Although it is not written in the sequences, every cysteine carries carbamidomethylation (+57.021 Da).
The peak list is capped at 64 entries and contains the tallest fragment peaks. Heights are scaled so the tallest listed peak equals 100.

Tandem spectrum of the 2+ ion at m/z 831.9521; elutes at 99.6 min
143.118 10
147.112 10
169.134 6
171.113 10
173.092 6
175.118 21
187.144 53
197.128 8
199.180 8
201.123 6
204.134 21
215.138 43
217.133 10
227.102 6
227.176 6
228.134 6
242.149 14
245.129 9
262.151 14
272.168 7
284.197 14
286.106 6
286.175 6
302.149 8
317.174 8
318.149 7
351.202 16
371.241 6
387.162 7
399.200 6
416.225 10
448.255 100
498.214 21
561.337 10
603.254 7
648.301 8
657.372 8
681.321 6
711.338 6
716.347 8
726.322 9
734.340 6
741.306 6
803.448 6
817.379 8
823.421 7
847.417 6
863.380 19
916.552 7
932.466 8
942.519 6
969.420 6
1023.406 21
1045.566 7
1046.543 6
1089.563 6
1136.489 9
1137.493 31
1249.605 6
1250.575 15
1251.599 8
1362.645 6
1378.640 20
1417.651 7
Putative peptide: TLATSDSALELIPFGK (very high, 99%)
Formula: C75H123N17O25
Error: +1.2 ppm
Share of listed intensity explained: 36%
Backbone bonds with an ion: 8 of 15
From protein: Dynein heavy chain linker domain-containing protein (g.36593, A0A1B6EJZ7)
Residues: 260-275
Fragment ions:
y4 448.26
a2 187.14
b2 215.14
y2 204.13
y3 351.20
y5 561.34
y1 147.11
b2-H2O 197.13
internal PFG 302.15
y8 916.55
b3 286.18

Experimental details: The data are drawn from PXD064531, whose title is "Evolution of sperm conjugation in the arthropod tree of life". Recorded for this sample: organism: Cuerna striata; material: spermatostyles (pooled from several males); extract: SDS-PAGE gel slice, in-gel tryptic digest; fraction: gel slice 2. Proteins were proteolysed with trypsin. Mass spectrometer: Orbitrap Fusion Lumos.